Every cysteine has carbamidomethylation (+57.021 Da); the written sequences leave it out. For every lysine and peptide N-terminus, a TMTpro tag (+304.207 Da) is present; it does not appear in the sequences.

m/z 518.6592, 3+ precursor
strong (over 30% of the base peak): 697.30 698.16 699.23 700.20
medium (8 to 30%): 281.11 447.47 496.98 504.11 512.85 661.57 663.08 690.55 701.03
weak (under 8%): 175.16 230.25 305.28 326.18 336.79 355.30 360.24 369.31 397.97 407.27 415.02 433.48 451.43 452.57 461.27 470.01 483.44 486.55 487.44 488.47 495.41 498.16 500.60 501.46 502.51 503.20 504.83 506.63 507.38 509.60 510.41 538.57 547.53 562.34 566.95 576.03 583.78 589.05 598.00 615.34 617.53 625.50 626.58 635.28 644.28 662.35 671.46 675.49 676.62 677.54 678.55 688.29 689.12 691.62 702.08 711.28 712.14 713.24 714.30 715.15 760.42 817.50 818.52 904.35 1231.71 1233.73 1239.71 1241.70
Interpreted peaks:
175.16 → y1
562.34 → y5
661.57 → y6
817.50 → y8
369.31 → b1^2+
397.97 → b2^2+
447.47 → b3^2+
496.98 → b4^2+
547.53 → b5^2+
598.00 → b6^2+
626.58 → b7^2+
690.55 → b8^2+
512.85 → prec-18^3+
818.52 → y8 13C
Match: KGVVTTGQR, 0.90
Elemental formula: C55[13C]14H122N16[15N]4O19
Precursor mass error: +0.7 ppm
Share of listed intensity explained: 17%
Protein: Prostaglandin F2 receptor negative regulator (Ptgfrn, Q62786)
Precursor neutral mass: 1552.956 Da

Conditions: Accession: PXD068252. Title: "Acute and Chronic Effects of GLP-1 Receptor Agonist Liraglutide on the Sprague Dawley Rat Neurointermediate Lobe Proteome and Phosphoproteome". The sample originates from Rattus norvegicus. The sample: material: neurointermediate lobe of pituitary; strain: Sprague Dawley; fraction: 12. Cleavage enzyme: trypsin. MS2 spectra: CID, acquired on Orbitrap Fusion Lumos. MS2 resolution: low (0.5 m/z tolerance).